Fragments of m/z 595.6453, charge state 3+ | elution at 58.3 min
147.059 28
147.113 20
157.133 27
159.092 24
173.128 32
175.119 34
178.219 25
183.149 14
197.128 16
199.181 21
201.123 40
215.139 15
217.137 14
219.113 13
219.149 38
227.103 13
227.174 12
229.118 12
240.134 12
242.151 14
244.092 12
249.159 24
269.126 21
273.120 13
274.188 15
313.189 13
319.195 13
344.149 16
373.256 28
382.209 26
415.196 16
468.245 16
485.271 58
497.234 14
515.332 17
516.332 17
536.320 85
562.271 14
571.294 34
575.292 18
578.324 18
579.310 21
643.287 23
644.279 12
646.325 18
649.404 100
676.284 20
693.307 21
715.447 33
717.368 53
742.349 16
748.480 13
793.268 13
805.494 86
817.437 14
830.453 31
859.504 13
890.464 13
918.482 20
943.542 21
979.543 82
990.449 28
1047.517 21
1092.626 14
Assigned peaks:
649.404,y5
805.494,y7
536.320,y4
979.543,y8
175.119,y1
373.256,y3
693.307,b7
676.284,b7-17
415.196,b5
274.188,y2
1092.626,y9
748.480,y6
273.120,int ASN
Candidates:
1) AASNAFMIC(+71.04)GVLYVVR (0.90)
PTMs: propionamide on C9
Precursor error: +1.5 ppm
Bonds covered: 10 of 15
Protein: Adhesion G protein-coupled receptor L2 (ADGRL2, O95490)
Location: 310-325
Organism: Homo sapiens
Observed mass: 1783.914 Da
Order not fixed by the main ion series: A1-A5, F6-M7

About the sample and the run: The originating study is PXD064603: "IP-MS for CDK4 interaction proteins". The sample analysed here came from Homo sapiens. Experimental condition: strain: HEK-293T; material: cells; genotype: Flag empty vector; treatment: anti-Flag immunoprecipitation; time: 48 h after transfection; extract: Flag M2-agarose pull-down, SDS-PAGE. For digestion, trypsin was used. Fragmentation was carried out by HCD, with Orbitrap Fusion Lumos as the instrument.